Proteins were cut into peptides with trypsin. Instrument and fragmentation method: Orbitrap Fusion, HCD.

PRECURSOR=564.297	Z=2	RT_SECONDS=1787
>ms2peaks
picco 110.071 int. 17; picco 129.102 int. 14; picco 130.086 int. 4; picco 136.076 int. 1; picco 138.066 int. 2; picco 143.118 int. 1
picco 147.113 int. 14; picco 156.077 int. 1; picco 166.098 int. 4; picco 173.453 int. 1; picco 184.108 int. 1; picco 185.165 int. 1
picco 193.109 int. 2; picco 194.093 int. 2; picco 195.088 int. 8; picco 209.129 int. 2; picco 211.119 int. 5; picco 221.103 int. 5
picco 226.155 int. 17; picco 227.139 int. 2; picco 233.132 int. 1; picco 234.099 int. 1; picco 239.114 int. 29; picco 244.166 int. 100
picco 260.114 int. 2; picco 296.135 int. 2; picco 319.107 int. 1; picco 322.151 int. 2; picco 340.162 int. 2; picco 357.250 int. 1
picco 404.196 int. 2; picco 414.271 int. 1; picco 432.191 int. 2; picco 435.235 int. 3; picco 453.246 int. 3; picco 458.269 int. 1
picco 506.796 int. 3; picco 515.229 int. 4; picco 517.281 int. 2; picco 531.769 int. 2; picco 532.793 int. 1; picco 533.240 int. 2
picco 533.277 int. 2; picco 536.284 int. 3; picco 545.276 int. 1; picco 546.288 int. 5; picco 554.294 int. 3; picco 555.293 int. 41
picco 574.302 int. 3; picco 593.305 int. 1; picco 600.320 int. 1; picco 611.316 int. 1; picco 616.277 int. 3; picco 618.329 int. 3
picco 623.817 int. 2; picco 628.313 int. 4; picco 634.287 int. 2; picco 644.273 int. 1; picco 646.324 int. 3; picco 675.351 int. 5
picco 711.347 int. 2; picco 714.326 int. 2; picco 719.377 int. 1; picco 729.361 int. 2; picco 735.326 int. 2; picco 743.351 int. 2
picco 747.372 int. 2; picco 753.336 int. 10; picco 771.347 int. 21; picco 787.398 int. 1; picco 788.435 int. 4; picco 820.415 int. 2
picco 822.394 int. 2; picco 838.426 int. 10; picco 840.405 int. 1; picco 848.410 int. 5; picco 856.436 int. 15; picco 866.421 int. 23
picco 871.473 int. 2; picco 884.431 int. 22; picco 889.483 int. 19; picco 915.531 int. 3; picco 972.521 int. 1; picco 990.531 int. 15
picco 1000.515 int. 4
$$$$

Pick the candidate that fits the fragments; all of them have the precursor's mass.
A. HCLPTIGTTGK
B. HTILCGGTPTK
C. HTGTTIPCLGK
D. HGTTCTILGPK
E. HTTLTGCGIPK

Best fit: E

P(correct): 0.99
Fragment annotation: 147.113 y1, 244.166 y2, 357.250 y3, 414.271 y4, 517.281 y5, 574.302 y6, 675.351 y7, 788.435 y8, 889.483 y9, 990.531 y10, 239.114 b2, 340.162 b3, 453.246 b4, 554.294 b5, 611.316 b6, 714.326 b7, 771.347 b8, 884.431 b9, 129.102 y1-H2O, 130.086 y1-NH3, 226.155 y2-H2O, 227.139 y2-NH3, 871.473 y9-H2O, 972.521 y10-H2O, 221.103 b2-H2O, 322.151 b3-H2O, 435.235 b4-H2O, 536.284 b5-H2O, 593.305 b6-H2O, 753.336 b8-H2O, 866.421 b9-H2O, 211.119 a2, 743.351 a8, 856.436 a9, 555.293 parent-H2O++, 319.107 TGCG internal, 110.071 imm H